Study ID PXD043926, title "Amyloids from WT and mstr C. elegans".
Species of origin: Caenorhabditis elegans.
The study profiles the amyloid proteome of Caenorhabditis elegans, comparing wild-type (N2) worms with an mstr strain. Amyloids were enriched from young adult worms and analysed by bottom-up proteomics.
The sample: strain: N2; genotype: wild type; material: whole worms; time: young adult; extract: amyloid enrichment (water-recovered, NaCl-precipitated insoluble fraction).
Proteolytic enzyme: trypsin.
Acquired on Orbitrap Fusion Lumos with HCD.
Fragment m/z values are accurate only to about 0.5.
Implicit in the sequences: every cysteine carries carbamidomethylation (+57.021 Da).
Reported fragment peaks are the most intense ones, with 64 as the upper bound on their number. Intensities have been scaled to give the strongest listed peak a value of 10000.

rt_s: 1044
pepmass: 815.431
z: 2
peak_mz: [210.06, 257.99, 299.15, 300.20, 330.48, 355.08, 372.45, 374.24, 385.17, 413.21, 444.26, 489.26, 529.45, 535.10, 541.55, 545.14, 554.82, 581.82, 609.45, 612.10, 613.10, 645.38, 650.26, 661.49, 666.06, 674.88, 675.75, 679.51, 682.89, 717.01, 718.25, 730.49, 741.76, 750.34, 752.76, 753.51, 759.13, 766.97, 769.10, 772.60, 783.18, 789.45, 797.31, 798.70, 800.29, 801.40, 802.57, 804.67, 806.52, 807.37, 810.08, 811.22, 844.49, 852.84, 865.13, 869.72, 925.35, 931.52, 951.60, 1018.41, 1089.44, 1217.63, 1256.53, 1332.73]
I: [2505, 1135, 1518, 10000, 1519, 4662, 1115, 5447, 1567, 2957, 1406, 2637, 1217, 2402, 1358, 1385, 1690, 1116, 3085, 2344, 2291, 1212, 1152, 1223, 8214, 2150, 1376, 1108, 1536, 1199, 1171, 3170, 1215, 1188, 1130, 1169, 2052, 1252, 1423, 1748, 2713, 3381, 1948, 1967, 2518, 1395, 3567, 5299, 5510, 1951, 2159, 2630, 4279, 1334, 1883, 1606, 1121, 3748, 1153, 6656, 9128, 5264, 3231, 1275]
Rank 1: LGELQASSGGKLDQAR, 99%
Chemical formula: C67H116N22O25 | Protein's organism: Caenorhabditis elegans | Order not shown by the fragments: G2-E3, K11-L12, Q14-R16
Fragment ions:
mz,ion
300.20,b3
374.24,y3
385.17,a4
413.21,b4
489.26,y4
609.45,y12++
666.06,y13++
730.49,y6
759.13,y15++
806.52,precursor-H2O++
844.49,y8
931.52,y9
1018.41,y10
1089.44,y11
1217.63,y12
1256.53,b13